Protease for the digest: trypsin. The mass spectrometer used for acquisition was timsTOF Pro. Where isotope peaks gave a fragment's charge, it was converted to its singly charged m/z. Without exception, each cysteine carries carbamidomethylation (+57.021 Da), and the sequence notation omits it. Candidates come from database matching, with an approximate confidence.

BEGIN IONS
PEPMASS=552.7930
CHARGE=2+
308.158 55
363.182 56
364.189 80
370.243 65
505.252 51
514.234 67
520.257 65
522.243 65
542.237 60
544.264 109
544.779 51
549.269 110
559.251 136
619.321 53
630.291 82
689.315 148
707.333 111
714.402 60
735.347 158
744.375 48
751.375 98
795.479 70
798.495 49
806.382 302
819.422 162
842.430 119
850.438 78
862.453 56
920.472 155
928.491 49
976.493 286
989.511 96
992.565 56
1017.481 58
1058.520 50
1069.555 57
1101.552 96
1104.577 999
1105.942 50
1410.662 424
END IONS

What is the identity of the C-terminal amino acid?
Lysine (K).

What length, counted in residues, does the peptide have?
9 residues in total.

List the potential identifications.
  KGIAWWTDK, probability 0.99

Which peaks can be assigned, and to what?
363.182  y3
370.243  b4
549.269  y4
735.347  y5
806.382  y6
976.493  y8
1104.577  parent

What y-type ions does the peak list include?
y3, y4, y5, y6 and y8.

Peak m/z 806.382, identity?
The peak at m/z 806.382 is the ion y6, which here means the last 6 residues (AWWTDK), charge 1+.

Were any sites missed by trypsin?
Yes: after K1 (1 in all).